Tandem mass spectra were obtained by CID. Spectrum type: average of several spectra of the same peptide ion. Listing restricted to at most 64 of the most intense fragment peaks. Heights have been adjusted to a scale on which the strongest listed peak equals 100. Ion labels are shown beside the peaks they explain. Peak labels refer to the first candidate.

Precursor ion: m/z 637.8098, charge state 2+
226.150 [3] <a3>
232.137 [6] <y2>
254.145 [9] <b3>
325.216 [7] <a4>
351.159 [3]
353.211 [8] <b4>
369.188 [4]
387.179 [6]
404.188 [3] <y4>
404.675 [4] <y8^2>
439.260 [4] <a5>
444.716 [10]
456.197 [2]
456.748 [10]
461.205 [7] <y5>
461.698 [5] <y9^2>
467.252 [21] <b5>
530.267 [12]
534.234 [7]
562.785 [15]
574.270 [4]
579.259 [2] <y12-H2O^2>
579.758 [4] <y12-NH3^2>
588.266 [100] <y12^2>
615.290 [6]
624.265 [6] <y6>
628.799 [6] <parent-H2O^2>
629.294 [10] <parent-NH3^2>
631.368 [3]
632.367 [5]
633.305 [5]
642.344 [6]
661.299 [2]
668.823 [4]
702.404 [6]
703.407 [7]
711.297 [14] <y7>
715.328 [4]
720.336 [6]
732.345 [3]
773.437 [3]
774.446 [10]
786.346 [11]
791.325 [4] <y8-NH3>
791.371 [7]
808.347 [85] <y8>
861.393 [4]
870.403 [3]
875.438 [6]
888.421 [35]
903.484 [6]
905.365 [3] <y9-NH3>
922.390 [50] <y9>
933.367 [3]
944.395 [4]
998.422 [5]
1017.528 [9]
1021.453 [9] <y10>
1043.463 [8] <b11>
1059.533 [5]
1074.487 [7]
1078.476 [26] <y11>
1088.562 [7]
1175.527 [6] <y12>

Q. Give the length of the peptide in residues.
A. Its length is 13 residues.

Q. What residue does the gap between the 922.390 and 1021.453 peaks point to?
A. The residue mass of valine (V) is 99.068, which matches the gap of 99.063.

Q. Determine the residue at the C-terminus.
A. Arginine, R.

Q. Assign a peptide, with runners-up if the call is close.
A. VPGVNPSYGGDGR (almost certain, 99%)

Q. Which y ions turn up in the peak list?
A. y2, y4, y5, y6, y7, y8, y9, y10, y11 and y12.